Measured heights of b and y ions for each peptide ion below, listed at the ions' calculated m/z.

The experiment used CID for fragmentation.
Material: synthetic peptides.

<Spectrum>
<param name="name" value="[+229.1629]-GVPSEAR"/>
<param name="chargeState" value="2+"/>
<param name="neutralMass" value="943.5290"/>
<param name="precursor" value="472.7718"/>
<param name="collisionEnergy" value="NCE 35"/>
<masses>175.119 246.156 280.145 287.192 375.199 386.260 462.231 483.313 559.283 570.345 658.352 699.387 770.425</masses>
<heights>20 91 3 7 2 29 5 2 15 7 2 100 21</heights>
<label>"y1" "y2" "y5²⁺" "b1" "y3" "b2" "y4" "b3" "y5" "b4" "y6" "b5" "b6"</label>
</Spectrum>

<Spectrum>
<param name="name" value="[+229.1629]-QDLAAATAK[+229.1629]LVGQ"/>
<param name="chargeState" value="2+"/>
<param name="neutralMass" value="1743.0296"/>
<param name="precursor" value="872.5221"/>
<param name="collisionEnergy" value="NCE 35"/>
<masses>358.229 416.250 473.256 579.856 586.340 657.377 664.901 693.911 721.443 728.414 770.977 773.508 799.451 844.545 900.499 945.593 971.536 1016.630 1087.667 1158.704 1271.788 1328.794 1386.815</masses>
<heights>4 2 24 1 12 14 13 3 57 15 84 11 100 25 3 8 6 9 7 7 14 3 5</heights>
<label>"b1" "y4" "b2" "y10²⁺" "b3" "b4" "b9²⁺" "y12²⁺" "b10²⁺" "b5" "b11²⁺" "y5" "b6" "y6" "b7" "y7" "b8" "y8" "y9" "y10" "y11" "b9" "y12"</label>
</Spectrum>

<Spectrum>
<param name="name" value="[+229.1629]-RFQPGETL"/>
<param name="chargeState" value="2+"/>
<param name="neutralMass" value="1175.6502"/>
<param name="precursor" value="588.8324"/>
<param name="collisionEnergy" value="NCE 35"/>
<masses>233.150 362.192 379.729 386.271 408.240 419.214 472.761 516.266 523.285 533.340 644.325 661.398 758.451 815.473 944.515 1045.563</masses>
<heights>8 1 4 9 13 2 91 43 100 66 41 43 2 4 16 2</heights>
<label>"y2" "y3" "b4²⁺" "b1" "b5²⁺" "y4" "b6²⁺" "y5" "b7²⁺" "b2" "y6" "b3" "b4" "b5" "b6" "b7"</label>
</Spectrum>

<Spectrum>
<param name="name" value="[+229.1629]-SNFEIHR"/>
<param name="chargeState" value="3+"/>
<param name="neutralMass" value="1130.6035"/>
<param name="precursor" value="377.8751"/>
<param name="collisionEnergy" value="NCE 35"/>
<masses>156.593 175.119 213.135 277.656 312.178 317.202 351.190 425.262 431.245 479.253 554.305 578.314 707.356 820.440</masses>
<heights>7 12 24 6 53 3 11 100 68 15 28 53 31 4</heights>
<label>"y2²⁺" "y1" "y3²⁺" "y4²⁺" "y2" "b1" "y5²⁺" "y3" "b2" "b6²⁺" "y4" "b3" "b4" "b5"</label>
</Spectrum>

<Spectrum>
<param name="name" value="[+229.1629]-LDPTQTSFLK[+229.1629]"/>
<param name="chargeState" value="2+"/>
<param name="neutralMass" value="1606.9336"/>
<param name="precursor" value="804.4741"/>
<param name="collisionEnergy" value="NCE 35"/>
<masses>343.254 376.276 458.281 489.360 636.428 656.382 723.460 784.440 824.508 885.488 952.567 972.520 1053.614 1119.588 1150.667 1232.672 1265.694</masses>
<heights>7 10 75 6 4 2 7 4 8 2 3 2 2 4 100 7 11</heights>
<label>"b1" "y1" "b2" "y2" "y3" "b4" "y4" "b5" "y5" "b6" "y6" "b7" "y7" "b8" "y8" "b9" "y9"</label>
</Spectrum>

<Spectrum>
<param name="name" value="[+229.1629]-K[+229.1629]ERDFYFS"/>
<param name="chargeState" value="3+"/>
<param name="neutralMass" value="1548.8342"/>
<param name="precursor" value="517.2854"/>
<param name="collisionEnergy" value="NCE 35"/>
<masses>253.118 294.218 358.739 416.182 436.790 482.214 494.303 563.250 567.837 587.428 649.369 716.471 722.903 834.378</masses>
<heights>8 1 9 7 4 100 22 2 9 1 41 1 36 2</heights>
<label>"y2" "b1²⁺" "b2²⁺" "y3" "b3²⁺" "y7²⁺" "b4²⁺" "y4" "b5²⁺" "b1" "b6²⁺" "b2" "b7²⁺" "y6"</label>
</Spectrum>

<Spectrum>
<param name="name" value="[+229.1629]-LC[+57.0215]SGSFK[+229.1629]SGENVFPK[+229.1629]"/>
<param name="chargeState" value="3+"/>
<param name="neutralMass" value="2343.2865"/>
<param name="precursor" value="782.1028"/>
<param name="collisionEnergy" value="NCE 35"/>
<masses>343.254 376.276 473.328 503.285 590.317 619.852 620.397 647.338 663.368 691.879 719.465 732.435 734.370 756.400 805.969 813.422 833.508 849.485 862.956 877.996 881.439 921.512 936.490 962.551 985.016 1001.527 1019.572 1106.604 1511.793 1871.973</masses>
<heights>14 20 100 8 6 14 48 3 20 11 9 12 8 39 8 66 22 41 92 12 3 12 66 3 3 42 9 9 1 5</heights>
<label>"b1" "y1" "y2" "b2" "b3" "b7²⁺" "y3" "b4" "b8²⁺" "b9²⁺" "y4" "y9²⁺" "b5" "b10²⁺" "y10²⁺" "b11²⁺" "y5" "y11²⁺" "b12²⁺" "y12²⁺" "b6" "y13²⁺" "b13²⁺" "y6" "b14²⁺" "y14²⁺" "y7" "y8" "b10" "b13"</label>
</Spectrum>

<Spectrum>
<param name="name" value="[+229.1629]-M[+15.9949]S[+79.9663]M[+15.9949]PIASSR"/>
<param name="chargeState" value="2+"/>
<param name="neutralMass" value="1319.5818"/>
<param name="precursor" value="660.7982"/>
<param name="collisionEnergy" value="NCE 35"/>
<masses>262.151 315.682 349.183 377.206 389.200 420.220 472.699 533.304 544.204 630.357 691.239 777.392 901.376 944.391 972.413 1059.445 1146.477</masses>
<heights>6 1 15 11 1 21 2 4 17 100 6 58 13 6 13 1 2</heights>
<label>"y2" "y6²⁺" "y3" "b1" "y7²⁺" "y4" "y8²⁺" "y5" "b2" "y6" "b3" "y7" "b5" "y8" "b6" "b7" "b8"</label>
</Spectrum>

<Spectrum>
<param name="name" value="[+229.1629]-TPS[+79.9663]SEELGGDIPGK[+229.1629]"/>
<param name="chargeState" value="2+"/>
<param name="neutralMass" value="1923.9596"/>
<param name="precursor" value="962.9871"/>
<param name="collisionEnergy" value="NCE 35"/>
<masses>331.218 376.276 433.297 436.756 493.298 530.350 595.269 622.340 643.434 665.856 682.301 749.355 758.461 797.882 811.344 815.482 872.504 940.386 985.588 1053.470 1110.492 1114.631 1167.513 1243.673 1282.540 1330.705 1395.624 1492.677 1497.703 1549.698 1594.756</masses>
<heights>17 74 10 2 2 81 7 3 100 4 3 48 12 9 23 16 36 21 17 11 10 11 7 11 37 20 26 2 28 21 11</heights>
<label>"b1" "y1" "y2" "y7²⁺" "y8²⁺" "y3" "b3" "y10²⁺" "y4" "y11²⁺" "b4" "y12²⁺" "y5" "y13²⁺" "b5" "y6" "y7" "b6" "y8" "b7" "b8" "y9" "b9" "y10" "b10" "y11" "b11" "b12" "y12" "b13" "y13"</label>
</Spectrum>

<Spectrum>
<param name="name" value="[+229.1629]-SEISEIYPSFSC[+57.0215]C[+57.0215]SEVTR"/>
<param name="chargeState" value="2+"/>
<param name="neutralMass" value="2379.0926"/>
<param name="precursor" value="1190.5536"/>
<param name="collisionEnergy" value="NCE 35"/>
<masses>375.235 446.245 559.329 591.310 616.755 646.361 746.813 751.340 775.404 888.488 911.371 998.403 1051.551 1145.471 1148.604 1232.503 1235.636 1329.556 1382.704 1469.736 1492.620 1605.704 1734.746 1821.778 1934.862</masses>
<heights>2 19 15 2 1 14 1 2 71 71 3 10 69 15 3 7 2 100 2 1 53 16 5 13 3</heights>
<label>"y3" "b2" "b3" "y5" "y10²⁺" "b4" "y12²⁺" "y6" "b5" "b6" "y7" "y8" "b7" "y9" "b8" "y10" "b9" "y11" "b10" "b11" "y12" "y13" "y14" "y15" "y16"</label>
</Spectrum>

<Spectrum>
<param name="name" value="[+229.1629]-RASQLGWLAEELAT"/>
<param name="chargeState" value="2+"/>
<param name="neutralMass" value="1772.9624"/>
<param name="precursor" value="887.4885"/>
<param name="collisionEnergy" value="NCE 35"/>
<masses>457.308 514.796 544.340 571.338 606.856 671.377 672.399 735.899 746.393 785.483 792.441 827.959 842.505 1028.584 1141.668 1212.705 1341.748 1470.790</masses>
<heights>1 5 2 5 5 27 9 94 1 6 97 100 7 5 7 5 2 2</heights>
<label>"b2" "b7²⁺" "b3" "b8²⁺" "b9²⁺" "b10²⁺" "b4" "b11²⁺" "y7" "b5" "b12²⁺" "b13²⁺" "b6" "b7" "b8" "b9" "b10" "b11"</label>
</Spectrum>

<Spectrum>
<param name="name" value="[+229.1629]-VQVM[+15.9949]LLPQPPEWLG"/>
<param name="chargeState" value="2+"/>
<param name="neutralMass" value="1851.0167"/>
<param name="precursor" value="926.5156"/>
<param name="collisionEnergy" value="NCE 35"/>
<masses>457.297 556.366 601.298 698.351 703.401 816.485 826.409 929.569 1036.546 1154.681 1477.829</masses>
<heights>3 4 1 100 6 25 6 8 6 62 2</heights>
<label>"b2" "b3" "y5" "y6" "b4" "b5" "y7" "b6" "y9" "b8" "b11"</label>
</Spectrum>

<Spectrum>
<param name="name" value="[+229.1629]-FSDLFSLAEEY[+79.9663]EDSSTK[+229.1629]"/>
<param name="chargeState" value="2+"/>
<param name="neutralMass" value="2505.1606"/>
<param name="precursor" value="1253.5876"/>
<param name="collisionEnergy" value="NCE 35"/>
<masses>376.276 377.239 464.271 477.323 564.355 579.298 634.268 651.387 692.382 698.790 734.308 766.414 790.850 834.366 839.450 895.457 907.900 926.482 964.442 1021.956 1039.566 1110.603 1138.487 1239.646 1267.529 1368.688 1396.572 1467.609 1580.693 1611.718 1667.725 1740.761 1814.793 1855.788 1927.878 1942.820</masses>
<heights>14 8 8 13 10 100 2 82 34 3 2 18 5 5 51 18 8 35 4 38 41 59 39 28 10 28 3 53 17 11 43 10 22 49 38 3</heights>
<label>"y1" "b1" "b2" "y2" "y3" "b3" "y8²⁺" "y4" "b4" "y9²⁺" "y10²⁺" "y5" "y11²⁺" "y12²⁺" "b5" "y6" "y13²⁺" "b6" "y14²⁺" "y15²⁺" "b7" "b8" "y7" "b9" "y8" "b10" "y9" "y10" "y11" "b11" "y12" "b12" "y13" "b13" "y14" "b14"</label>
</Spectrum>